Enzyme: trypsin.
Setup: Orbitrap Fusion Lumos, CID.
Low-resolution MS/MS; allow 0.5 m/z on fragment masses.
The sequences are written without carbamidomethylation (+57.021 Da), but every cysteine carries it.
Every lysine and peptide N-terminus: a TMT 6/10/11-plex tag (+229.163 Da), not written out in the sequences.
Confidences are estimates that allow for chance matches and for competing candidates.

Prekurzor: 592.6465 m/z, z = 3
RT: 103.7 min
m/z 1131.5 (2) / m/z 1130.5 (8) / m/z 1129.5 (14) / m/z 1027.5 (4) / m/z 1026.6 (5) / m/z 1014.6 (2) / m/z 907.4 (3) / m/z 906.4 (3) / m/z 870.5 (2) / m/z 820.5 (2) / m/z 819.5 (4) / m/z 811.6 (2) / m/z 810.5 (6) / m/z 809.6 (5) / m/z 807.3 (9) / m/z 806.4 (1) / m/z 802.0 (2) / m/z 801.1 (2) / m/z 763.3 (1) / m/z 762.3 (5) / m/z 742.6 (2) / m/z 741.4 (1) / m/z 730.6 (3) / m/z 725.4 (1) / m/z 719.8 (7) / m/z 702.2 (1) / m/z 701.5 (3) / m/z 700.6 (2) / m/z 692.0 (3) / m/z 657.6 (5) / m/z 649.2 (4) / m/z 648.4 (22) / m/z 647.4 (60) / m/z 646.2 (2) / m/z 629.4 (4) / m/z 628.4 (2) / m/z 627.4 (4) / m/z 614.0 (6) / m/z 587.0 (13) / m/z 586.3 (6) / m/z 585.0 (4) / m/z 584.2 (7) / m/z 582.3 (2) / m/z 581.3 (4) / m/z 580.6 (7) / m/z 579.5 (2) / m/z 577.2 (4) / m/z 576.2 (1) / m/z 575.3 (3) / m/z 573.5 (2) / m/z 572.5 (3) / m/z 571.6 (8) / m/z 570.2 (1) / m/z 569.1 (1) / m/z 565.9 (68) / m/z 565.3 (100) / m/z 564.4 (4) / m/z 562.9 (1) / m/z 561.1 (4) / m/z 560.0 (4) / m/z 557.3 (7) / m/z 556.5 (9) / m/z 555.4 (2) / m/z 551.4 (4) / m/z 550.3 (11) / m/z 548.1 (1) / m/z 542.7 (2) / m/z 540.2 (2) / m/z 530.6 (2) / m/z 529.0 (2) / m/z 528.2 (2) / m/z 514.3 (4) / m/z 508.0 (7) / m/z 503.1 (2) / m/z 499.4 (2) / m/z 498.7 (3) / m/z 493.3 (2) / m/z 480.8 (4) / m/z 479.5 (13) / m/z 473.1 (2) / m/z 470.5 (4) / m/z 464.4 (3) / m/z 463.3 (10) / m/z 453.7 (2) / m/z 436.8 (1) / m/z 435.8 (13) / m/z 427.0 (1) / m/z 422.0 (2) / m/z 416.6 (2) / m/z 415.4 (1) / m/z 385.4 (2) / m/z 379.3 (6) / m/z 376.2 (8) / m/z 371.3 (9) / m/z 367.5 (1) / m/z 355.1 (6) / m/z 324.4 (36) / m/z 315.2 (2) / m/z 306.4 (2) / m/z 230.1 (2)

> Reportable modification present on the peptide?
No modifications to list.

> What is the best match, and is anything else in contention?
{"FHLNESGDPSSK": "99%"}

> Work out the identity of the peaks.
324.4 (y4 2+); 371.3 (b4 2+); 376.2 (y1); 435.8 (b5 2+); 463.3 (y2); 464.4 (y2 isotope); 479.5 (b6 2+); 514.3 (b2); 550.3 (y3); 551.4 (y3 isotope); 556.5 (b8-H2O 2+); 565.3 (b8 2+); 575.3 (y9 2+); 587.0 (parent-H2O 3+); 627.4 (b3); 628.4 (b3 isotope); 629.4 (y4-H2O); 647.4 (y4); 648.4 (y4 isotope); 762.3 (y5); 763.3 (y5 isotope); 819.5 (y6); 820.5 (y6 isotope); 870.5 (b5); 906.4 (y7); 1129.5 (b8); 1130.5 (b8 isotope)

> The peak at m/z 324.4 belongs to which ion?
The ion y4 2+ gives the peak at m/z 324.4; it corresponds to the last 4 residues (PSSK), charge 2+.

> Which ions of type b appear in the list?
b2, b3, b4, b5, b6 and b8.

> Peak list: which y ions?
y1, y2, y3, y4, y5, y6, y7 and y9.